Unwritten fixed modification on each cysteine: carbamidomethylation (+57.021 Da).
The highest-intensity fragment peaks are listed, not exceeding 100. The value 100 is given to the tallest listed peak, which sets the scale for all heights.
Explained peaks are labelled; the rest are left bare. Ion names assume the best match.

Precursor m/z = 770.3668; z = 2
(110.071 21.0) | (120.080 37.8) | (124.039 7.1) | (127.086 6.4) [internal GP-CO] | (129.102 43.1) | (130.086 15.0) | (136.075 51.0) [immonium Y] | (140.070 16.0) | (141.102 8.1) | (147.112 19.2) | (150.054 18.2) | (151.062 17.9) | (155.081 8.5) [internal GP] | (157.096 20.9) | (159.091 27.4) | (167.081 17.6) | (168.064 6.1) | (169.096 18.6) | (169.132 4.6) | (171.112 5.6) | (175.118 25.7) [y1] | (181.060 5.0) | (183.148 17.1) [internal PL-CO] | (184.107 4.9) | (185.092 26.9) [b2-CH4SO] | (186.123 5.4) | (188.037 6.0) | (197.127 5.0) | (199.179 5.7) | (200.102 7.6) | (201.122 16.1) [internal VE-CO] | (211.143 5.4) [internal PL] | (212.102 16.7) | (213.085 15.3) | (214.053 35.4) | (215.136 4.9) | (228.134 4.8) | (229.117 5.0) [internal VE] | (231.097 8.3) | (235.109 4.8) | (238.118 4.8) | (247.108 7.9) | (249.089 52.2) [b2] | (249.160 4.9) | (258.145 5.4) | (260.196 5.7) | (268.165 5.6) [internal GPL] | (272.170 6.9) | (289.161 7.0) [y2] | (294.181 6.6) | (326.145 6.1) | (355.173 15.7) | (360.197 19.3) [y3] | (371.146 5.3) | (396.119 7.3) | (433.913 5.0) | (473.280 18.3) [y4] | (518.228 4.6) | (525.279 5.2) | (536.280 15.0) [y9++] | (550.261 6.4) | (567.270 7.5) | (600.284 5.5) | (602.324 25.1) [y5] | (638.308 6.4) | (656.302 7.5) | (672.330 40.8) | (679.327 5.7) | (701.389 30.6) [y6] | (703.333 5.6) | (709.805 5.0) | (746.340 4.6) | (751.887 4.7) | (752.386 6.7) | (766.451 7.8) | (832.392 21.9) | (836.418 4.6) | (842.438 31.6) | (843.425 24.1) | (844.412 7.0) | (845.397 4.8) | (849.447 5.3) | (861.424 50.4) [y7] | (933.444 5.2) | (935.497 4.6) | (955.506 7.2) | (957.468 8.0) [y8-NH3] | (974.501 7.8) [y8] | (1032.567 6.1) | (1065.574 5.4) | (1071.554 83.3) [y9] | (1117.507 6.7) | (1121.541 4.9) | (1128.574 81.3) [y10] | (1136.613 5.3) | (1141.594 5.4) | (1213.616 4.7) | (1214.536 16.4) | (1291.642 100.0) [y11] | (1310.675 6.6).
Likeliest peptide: TM(+15.99)YGPLCVEIANR (99%)
Mods: oxidation on M2
Elemental formula: C65H106N18O21S2
Theoretical neutral mass: 1538.7221 Da
Error: -2.0 ppm
Intensity explained: 45%
Bonds covered: 11 of 12
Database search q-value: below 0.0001
Protein match: PCME (MEDL_7284, A0A8S3QC97)
Measured neutral mass: 1538.719 Da
Residues whose order the peaks leave open: T1-M2

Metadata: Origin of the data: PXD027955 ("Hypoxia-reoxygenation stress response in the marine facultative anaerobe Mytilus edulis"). Organism: Mytilus edulis. Sample conditions: material: digestive gland mitochondria; extract: phosphoprotein enrichment; treatment: normoxic control. The digesting enzyme was trypsin. Analysis was carried out on Q Exactive.